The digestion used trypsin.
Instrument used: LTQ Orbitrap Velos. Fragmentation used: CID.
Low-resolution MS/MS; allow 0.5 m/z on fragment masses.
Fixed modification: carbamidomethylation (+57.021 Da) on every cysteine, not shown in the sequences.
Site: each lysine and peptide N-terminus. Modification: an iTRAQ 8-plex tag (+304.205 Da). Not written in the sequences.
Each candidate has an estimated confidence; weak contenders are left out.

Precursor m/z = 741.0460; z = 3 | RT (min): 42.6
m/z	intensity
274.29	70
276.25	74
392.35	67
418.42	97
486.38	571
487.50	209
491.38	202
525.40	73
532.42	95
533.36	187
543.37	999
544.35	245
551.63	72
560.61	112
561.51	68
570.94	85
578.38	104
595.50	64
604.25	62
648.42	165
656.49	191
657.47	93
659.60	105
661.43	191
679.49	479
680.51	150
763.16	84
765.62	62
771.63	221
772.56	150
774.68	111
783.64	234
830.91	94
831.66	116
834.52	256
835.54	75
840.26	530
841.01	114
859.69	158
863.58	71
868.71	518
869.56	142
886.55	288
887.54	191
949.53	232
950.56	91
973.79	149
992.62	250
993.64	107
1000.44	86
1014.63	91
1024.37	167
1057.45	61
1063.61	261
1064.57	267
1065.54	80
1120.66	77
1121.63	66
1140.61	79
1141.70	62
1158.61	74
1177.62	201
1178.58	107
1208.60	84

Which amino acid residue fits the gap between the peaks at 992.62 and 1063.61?
The spacing comes out at 70.99. That corresponds to alanine (A), residue mass 71.04.

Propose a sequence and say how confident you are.
SVSTPSEAGSQDDLGPLTR [99%]

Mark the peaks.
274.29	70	n/a
276.25	74	y2
392.35	67	b1
418.42	97	n/a
486.38	571	y4
487.50	209	y4 isotope
491.38	202	b2
525.40	73	y5-18
532.42	95	n/a
533.36	187	n/a
543.37	999	y5
544.35	245	y5 isotope
551.63	72	n/a
560.61	112	n/a
561.51	68	n/a
570.94	85	y11-18^2+
578.38	104	b3
595.50	64	b10-18^2+
604.25	62	b10^2+
648.42	165	n/a
656.49	191	y6
657.47	93	y6 isotope
659.60	105	b11-18^2+
661.43	191	b4-18
679.49	479	b4
680.51	150	b4 isotope
763.16	84	n/a
765.62	62	n/a
771.63	221	y7
772.56	150	n/a
774.68	111	n/a
783.64	234	b13^2+
830.91	94	n/a
831.66	116	n/a
834.52	256	n/a
835.54	75	n/a
840.26	530	b14^2+
841.01	114	n/a
859.69	158	b15-18^2+
863.58	71	b6
868.71	518	b15^2+
869.56	142	n/a
886.55	288	y8
887.54	191	y8 isotope
949.53	232	n/a
950.56	91	n/a
973.79	149	b17^2+
992.62	250	b7
993.64	107	b7 isotope
1000.44	86	n/a
1014.63	91	y9
1024.37	167	b18^2+
1057.45	61	n/a
1063.61	261	b8
1064.57	267	n/a
1065.54	80	n/a
1120.66	77	b9
1121.63	66	b9 isotope
1140.61	79	y11-18
1141.70	62	y11-18 isotope
1158.61	74	y11
1177.62	201	n/a
1178.58	107	n/a
1208.60	84	n/a

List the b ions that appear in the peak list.
b1, b2, b3, b4, b6, b7, b8, b9, b10, b13, b14, b15, b17 and b18.